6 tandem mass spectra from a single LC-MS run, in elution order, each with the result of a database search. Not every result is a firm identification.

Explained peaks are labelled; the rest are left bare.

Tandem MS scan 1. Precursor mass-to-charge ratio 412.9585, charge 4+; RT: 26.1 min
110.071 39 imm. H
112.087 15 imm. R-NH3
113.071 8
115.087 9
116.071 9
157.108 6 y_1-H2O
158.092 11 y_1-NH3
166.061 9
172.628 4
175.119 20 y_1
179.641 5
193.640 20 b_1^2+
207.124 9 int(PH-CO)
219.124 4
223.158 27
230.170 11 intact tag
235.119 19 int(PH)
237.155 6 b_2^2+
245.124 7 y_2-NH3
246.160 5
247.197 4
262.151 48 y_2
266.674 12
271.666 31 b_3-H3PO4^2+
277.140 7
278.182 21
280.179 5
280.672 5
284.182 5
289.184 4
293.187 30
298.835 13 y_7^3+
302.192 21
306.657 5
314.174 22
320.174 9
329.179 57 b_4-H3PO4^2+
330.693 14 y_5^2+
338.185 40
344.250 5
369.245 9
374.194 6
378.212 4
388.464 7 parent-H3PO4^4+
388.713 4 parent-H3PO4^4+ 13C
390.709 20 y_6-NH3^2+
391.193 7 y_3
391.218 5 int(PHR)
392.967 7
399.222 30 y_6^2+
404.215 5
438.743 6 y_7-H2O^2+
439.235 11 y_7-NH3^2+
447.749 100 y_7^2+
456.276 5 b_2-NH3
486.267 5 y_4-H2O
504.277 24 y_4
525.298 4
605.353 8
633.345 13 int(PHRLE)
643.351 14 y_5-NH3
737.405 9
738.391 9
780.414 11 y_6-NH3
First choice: (+229.16)-RSS(+79.97)DPHRLESR - fairly confident; else (+229.16)-RS(+79.97)SDPHRLESR - doubtful
Same sequence; the site is what is uncertain.
Modifications: a TMT 6/10/11-plex tag on the N-terminus and phosphorylation on S3

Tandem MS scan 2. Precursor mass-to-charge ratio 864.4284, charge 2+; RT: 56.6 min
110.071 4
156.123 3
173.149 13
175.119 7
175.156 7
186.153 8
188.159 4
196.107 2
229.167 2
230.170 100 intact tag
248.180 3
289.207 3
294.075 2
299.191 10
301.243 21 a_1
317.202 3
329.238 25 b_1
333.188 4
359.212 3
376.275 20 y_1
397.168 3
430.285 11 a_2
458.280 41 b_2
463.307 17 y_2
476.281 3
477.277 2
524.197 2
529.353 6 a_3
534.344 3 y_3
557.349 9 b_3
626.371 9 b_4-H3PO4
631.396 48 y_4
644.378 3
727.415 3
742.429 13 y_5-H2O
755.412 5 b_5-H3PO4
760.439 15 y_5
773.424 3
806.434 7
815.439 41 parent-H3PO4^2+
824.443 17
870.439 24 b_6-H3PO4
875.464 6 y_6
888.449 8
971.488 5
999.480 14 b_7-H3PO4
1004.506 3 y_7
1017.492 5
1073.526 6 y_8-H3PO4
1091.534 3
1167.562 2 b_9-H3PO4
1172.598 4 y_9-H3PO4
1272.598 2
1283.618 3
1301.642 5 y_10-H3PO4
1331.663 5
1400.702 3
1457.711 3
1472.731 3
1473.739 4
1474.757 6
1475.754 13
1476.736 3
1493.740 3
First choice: (+229.16)-VEVS(+79.97)EDEPASK(+229.16) - confident
Modifications: a TMT 6/10/11-plex tag on the N-terminus, phosphorylation on S4 and a TMT 6/10/11-plex tag on K11 | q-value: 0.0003

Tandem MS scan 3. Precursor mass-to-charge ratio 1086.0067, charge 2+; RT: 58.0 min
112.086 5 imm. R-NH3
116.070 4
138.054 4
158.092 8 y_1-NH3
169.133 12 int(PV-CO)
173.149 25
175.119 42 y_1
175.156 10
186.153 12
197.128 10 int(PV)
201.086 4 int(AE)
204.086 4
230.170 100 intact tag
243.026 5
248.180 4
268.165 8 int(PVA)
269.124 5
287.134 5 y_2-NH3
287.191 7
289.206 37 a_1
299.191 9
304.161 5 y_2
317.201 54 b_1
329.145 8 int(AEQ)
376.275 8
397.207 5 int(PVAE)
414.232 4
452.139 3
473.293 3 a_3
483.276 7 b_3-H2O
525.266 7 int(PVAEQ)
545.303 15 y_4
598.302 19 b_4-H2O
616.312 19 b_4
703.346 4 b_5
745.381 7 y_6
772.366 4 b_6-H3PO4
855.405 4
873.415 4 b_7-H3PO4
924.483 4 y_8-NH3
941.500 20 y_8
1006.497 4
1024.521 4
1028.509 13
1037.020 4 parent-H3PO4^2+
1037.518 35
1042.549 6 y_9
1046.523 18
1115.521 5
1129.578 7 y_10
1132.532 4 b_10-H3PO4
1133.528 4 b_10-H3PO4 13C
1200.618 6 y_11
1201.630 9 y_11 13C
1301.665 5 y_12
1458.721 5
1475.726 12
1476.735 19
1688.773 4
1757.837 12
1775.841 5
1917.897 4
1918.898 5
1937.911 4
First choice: (+229.16)-SPSDSS(+79.97)TASTPVAEQIER - leaning; else (+229.16)-SPS(+79.97)DSSTASTPVAEQIER - doubtful; else (+229.16)-SPSDS(+79.97)STASTPVAEQIER - doubtful
Same sequence; the site is what is uncertain.

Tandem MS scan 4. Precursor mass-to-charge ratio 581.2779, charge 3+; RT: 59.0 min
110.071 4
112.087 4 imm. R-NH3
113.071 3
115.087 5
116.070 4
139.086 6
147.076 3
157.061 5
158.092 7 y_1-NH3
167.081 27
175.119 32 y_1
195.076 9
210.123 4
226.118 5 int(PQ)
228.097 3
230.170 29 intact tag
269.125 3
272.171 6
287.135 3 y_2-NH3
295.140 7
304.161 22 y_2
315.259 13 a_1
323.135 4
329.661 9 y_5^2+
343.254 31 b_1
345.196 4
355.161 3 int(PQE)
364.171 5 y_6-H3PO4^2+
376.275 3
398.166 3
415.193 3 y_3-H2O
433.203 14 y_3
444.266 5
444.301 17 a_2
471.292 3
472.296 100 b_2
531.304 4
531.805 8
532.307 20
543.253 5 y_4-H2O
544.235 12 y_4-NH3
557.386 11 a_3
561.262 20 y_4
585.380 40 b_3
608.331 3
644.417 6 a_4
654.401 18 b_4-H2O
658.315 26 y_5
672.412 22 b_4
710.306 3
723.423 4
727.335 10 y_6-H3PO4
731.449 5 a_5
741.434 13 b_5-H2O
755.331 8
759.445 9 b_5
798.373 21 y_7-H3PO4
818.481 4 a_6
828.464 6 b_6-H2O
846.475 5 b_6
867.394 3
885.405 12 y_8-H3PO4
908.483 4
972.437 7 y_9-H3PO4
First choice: (+229.16)-LELSSSAS(+79.97)PQEER - confident
Modifications: a TMT 6/10/11-plex tag on the N-terminus and phosphorylation on S8 | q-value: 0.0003

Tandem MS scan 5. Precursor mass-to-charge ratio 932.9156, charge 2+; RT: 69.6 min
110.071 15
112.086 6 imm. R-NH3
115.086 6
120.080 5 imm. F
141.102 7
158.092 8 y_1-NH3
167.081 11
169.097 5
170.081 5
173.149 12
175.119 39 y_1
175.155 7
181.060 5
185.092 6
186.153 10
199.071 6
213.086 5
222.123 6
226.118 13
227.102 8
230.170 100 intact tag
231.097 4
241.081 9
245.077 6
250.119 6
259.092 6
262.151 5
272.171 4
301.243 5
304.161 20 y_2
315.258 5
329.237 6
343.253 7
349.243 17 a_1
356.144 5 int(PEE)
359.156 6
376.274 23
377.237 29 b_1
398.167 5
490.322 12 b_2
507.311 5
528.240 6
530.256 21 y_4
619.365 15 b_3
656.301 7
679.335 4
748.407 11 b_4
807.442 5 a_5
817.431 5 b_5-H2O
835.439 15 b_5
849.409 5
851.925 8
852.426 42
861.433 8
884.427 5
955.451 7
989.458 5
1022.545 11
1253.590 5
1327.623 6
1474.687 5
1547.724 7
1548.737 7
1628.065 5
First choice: (+229.16)-FLEESVSM(+15.99)S(+79.97)PEER - leaning; else (+229.16)-FLEESVS(+79.97)M(+15.99)SPEER - doubtful
Same sequence; the site is what is uncertain.

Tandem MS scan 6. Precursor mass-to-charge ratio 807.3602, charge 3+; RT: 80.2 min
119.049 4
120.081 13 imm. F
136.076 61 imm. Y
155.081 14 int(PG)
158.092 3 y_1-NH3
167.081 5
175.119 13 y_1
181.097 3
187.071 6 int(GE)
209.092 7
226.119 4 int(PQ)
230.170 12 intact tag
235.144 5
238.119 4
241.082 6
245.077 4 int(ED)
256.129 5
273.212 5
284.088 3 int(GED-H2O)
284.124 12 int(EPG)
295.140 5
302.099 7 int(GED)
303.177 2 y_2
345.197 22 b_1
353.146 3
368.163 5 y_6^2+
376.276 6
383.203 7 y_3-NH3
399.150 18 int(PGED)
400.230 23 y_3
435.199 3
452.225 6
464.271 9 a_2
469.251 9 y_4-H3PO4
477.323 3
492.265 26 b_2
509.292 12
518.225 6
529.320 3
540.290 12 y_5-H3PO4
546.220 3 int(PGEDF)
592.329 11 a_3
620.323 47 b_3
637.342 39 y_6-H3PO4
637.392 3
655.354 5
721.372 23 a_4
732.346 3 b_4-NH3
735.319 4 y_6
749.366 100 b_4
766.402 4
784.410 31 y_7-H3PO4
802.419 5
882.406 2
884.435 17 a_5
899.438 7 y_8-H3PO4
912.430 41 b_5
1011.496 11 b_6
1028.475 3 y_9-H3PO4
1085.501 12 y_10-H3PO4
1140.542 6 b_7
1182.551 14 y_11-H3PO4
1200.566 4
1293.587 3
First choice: (+229.16)-DFQEYVEPGEDFPAS(+79.97)PQR - confident
Modifications: a TMT 6/10/11-plex tag on the N-terminus and phosphorylation on S15 | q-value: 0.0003

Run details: Species of origin: Homo sapiens. Experimental condition: strain: HuCCT1; material: biliary tract cancer cells; extract: IMAC phosphopeptide enrichment. Proteolysis was carried out with trypsin. Data acquired on Q Exactive.